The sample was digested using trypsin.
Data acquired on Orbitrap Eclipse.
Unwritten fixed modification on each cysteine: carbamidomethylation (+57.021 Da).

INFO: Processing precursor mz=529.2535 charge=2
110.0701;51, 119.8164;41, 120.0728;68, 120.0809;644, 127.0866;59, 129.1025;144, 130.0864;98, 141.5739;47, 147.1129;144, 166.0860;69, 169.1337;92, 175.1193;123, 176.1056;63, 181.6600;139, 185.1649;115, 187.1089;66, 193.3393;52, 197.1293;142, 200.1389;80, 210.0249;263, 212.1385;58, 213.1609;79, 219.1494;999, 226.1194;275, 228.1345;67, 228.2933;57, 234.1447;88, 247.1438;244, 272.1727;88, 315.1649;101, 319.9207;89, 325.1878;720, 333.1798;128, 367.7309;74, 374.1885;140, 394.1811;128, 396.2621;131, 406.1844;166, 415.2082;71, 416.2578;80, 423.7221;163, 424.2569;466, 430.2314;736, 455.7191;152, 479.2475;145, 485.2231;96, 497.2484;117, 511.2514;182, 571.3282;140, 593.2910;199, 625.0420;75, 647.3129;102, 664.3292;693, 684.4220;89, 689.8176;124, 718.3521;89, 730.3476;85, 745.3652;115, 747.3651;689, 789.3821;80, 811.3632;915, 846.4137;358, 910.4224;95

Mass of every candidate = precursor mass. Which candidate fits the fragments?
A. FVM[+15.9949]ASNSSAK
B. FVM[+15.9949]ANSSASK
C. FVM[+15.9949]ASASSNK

B
The number of matched b and y ions is 9 for A, 11 for B and 9 for C.

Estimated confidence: confident, 99%
Assignments: 120.0809 Imm-F, 129.1025 y1-H2O, 130.0864 y1-NH3, 147.1129 y1, 219.1494 a2, 234.1447 y2, 247.1438 b2, 374.1885 y8-CH4SO++, 394.1811 b3, 406.1844 y8++, 423.7221 y9-CH4SO++, 455.7191 y9++, 479.2475 y5, 593.2910 y6, 664.3292 y7, 747.3651 y8-CH4SO, 811.3632 y8, 910.4224 y9